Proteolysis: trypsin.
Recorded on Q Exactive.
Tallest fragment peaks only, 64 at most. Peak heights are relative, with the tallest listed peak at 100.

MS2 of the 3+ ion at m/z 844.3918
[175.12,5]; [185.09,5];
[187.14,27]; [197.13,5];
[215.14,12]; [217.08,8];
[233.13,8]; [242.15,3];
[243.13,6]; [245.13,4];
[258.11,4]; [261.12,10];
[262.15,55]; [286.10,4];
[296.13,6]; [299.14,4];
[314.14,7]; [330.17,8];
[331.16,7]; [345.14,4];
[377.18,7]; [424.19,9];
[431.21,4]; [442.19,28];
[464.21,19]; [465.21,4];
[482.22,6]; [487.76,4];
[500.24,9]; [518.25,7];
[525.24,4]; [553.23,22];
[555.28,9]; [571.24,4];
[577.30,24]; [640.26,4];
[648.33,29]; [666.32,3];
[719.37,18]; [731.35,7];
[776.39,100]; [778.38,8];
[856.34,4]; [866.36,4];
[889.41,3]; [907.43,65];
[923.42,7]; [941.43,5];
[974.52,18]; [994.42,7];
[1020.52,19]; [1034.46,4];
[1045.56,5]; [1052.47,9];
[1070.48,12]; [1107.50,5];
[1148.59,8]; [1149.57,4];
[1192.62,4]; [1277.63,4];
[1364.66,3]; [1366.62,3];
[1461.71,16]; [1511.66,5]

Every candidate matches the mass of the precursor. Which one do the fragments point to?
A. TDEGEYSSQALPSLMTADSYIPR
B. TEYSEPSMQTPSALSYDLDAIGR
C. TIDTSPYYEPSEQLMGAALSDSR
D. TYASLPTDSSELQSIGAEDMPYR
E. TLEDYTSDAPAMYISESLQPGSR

Candidate C, TIDTSPYYEPSEQLMGAALSDSR. Ion types: b and y; matched: 2 for A, 1 for B, 22 for C, 1 for D and 3 for E.

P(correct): 99%
Annotation: [(175.12, "y1"), (262.15, "y2"), (377.18, "y3"), (464.21, "y4"), (577.30, "y5"), (648.33, "y6"), (719.37, "y7"), (776.39, "y8"), (907.43, "y9"), (1020.52, "y10"), (1148.59, "y11"), (1277.63, "y12"), (1364.66, "y13"), (1461.71, "y14"), (731.35, "y14^2"), (215.14, "b2"), (330.17, "b3"), (431.21, "b4"), (518.25, "b5"), (941.43, "b8"), (1070.48, "b9"), (1511.66, "b13"), (245.13, "y2-NH3"), (889.41, "y9-H2O"), (197.13, "b2-H2O"), (500.24, "b5-H2O"), (923.42, "b8-H2O"), (1052.47, "b9-H2O"), (187.14, "a2"), (185.09, "internal SP"), (217.08, "internal DT"), (233.13, "internal PY-CO"), (242.15, "internal QL"), (258.11, "internal EQ"), (261.12, "internal PY"), (296.13, "internal EPS-H2O"), (314.14, "internal EPS"), (345.14, "internal SEQ"), (424.19, "internal PYY"), (442.19, "internal PSEQ"), (553.23, "internal PYYE"), (555.28, "internal PSEQL")]